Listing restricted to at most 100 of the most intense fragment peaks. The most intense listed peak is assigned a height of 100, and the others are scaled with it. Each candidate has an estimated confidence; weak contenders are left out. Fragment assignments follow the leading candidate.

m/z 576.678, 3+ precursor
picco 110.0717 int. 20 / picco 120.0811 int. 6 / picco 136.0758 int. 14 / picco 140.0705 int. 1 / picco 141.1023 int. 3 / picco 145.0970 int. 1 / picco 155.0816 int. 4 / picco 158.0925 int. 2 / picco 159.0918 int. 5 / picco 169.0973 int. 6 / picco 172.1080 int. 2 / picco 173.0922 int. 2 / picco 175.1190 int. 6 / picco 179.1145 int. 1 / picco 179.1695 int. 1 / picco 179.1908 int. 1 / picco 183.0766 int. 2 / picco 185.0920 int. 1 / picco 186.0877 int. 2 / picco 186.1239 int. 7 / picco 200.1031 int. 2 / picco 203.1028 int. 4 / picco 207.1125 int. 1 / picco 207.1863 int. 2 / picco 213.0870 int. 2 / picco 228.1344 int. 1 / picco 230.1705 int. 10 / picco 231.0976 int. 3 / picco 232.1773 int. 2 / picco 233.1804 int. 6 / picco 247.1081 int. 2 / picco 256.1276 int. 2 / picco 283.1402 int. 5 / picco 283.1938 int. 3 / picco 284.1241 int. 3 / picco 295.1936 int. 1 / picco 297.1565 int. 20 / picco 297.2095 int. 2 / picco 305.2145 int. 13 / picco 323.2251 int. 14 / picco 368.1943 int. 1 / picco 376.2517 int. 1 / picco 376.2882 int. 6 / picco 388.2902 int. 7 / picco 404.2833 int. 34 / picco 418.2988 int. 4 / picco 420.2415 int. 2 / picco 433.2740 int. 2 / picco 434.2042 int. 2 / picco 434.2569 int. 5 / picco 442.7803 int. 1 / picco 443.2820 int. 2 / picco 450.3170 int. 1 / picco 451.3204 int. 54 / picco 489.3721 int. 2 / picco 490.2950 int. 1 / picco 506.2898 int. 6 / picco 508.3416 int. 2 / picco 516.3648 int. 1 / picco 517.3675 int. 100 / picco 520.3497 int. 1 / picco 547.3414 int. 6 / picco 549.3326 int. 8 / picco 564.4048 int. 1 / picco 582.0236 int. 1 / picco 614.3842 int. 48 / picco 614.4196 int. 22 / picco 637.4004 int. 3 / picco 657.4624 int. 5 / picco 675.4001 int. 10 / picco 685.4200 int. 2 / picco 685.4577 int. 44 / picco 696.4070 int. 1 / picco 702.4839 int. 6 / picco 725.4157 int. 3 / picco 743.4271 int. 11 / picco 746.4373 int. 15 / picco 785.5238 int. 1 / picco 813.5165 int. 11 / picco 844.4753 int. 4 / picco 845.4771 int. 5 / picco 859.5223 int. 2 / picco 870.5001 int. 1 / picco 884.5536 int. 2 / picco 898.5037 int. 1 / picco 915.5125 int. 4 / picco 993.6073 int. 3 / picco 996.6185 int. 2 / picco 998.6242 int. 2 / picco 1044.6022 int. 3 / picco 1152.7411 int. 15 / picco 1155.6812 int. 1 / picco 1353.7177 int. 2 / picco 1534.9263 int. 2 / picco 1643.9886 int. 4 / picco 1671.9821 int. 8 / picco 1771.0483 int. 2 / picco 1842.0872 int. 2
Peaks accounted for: [(451.32, "y1 +K(tmtpro)"), (614.38, "y2 +Y"), (743.43, "y3 +E"), (844.48, "y4 +T"), (915.51, "y5 +A"), (404.28, "b1 +(tmtpro)-V"), (517.37, "b2 +L"), (614.42, "b3 +P"), (685.46, "b4 +A"), (813.52, "b5 +Q"), (884.55, "b6 +A"), (725.42, "y3-H2O"), (376.29, "a1"), (489.37, "a2"), (657.46, "a4"), (785.52, "a5"), (141.10, "internal PA-CO"), (145.10, "internal AT-CO"), (155.08, "internal AT-H2O"), (169.10, "internal PA"), (172.11, "internal AQ-CO"), (173.09, "internal AT"), (200.10, "internal AQ"), (203.10, "internal TE-CO"), (213.09, "internal TE-H2O"), (231.10, "internal TE"), (297.16, "internal PAQ"), (368.19, "internal PAQA"), (136.08, "imm. Y"), (305.21, "intact tag")]
Ranked matches:
#1 (tmtpro)-VLPAQATEYK(tmtpro), 0.99
PTMs: a TMTpro tag on the N-terminus and a TMTpro tag on K10; Chemical formula: C67[13C]14H132N14[15N]4O22; Theoretical neutral mass: 1727.0115 Da; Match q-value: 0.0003; Protein match: Staphylococcal nuclease domain-containing protein 1 (LOC103049776, A0A9F3QUC5); Location: 259-268; Precursor neutral mass: 1727.012 Da; Order taken from the database: none

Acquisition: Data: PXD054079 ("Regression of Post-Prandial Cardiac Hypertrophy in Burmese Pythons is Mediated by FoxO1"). Source organism: Python bivittatus. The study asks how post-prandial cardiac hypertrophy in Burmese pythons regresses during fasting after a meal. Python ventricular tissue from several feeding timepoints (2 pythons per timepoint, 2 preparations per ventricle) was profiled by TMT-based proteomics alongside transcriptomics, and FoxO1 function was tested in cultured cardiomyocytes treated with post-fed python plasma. Sample details: material: heart ventricle tissue; mixed: pooled feeding timepoints (TMT multiplex). The protein sample was treated with trypsin for digestion. The peptides were measured on Q Exactive HF-X. Multiply charged fragments may be listed at their singly charged m/z, since the data were charge-deconvoluted.